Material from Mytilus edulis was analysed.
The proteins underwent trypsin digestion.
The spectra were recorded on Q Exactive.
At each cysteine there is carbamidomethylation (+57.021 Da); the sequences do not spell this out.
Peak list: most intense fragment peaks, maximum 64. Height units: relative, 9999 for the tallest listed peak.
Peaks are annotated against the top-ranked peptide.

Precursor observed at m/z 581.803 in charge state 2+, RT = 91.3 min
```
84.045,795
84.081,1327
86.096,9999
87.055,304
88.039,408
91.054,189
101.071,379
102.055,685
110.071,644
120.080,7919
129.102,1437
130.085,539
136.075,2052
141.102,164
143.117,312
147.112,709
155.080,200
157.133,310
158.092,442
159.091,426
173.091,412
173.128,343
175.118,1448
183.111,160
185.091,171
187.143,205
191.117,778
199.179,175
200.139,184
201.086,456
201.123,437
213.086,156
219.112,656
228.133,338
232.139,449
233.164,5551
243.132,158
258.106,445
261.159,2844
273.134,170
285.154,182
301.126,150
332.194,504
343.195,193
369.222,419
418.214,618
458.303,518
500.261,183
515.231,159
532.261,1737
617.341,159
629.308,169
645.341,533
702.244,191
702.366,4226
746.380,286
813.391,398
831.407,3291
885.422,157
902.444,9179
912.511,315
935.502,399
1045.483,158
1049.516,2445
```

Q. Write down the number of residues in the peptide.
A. 10 amino acid residues.

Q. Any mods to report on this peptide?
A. No, none.

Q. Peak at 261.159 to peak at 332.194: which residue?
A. Taking the difference yields 71.035, in agreement with alanine (A), residue mass 71.037.

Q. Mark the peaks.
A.
84.045  immonium E-H2O
86.096  immonium L/I
87.055  immonium N
102.055  immonium E
120.080  immonium F
158.092  y1-NH3+
159.091  immonium W
173.091  int. AE-CO
175.118  y1+
191.117  int. FA-CO
200.139  int. IN-CO
201.086  int. AE
219.112  int. FA
228.133  int. IN
232.139  y2+
233.164  a2+
258.106  int. AEG
261.159  b2+
273.134  int. NW-CO
285.154  int. GIN
301.126  int. NW
332.194  b3+
418.214  y3+
515.231  y4-NH3+
532.261  y4+
645.341  y5+
702.366  y6+
813.391  y7-H2O+
831.407  y7+
885.422  y8-NH3+
902.444  y8+
1049.516  y9+

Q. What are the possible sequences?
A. IFAEGINWGR
Certainty: 0.99

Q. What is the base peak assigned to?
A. What appears at m/z 86.096 is immonium L/I, namely the immonium ion of leucine or isoleucine.

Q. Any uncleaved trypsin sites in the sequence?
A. None.

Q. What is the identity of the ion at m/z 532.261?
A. m/z: 532.261 | Ion: y4+ | Description: the last 4 residues (NWGR), charge 1+

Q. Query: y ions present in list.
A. y1, y2, y3, y4, y5, y6, y7, y8 and y9.